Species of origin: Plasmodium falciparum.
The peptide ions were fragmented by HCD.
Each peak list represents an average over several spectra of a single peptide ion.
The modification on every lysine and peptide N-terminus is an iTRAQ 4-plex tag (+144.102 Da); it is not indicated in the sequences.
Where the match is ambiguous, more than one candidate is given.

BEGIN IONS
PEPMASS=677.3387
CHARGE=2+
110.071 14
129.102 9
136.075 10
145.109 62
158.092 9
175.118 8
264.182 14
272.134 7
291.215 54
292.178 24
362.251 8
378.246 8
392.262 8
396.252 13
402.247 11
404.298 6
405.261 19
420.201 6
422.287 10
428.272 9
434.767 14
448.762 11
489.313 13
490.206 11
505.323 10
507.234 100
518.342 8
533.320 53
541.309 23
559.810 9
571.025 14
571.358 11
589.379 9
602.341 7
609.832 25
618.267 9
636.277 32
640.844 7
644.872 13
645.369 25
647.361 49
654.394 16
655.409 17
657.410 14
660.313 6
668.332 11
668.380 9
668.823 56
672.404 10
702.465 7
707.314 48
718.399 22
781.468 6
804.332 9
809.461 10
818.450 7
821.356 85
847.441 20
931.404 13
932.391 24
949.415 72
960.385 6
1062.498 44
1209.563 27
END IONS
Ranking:
1. FIQNAESMNR - very strong
Bonds covered: 8 of 9
Peaks accounted for: 175.118 = y1 | 420.201 = y3 | 507.234 = y4 | 636.277 = y5 | 707.314 = y6 | 821.356 = y7 | 949.415 = y8 | 1062.498 = y9 | 292.178 = b1 | 405.261 = b2 | 533.320 = b3 | 647.361 = b4 | 718.399 = b5 | 847.441 = b6 | 158.092 = y1-NH3 | 272.134 = y2-NH3 | 490.206 = y4-NH3 | 618.267 = y5-H2O | 804.332 = y7-NH3 | 931.404 = y8-H2O | 932.391 = y8-NH3 | 264.182 = a1 | 505.323 = a3 | 668.332 = precursor-H2O++ | 668.823 = precursor-NH3++ | 145.109 = tag ion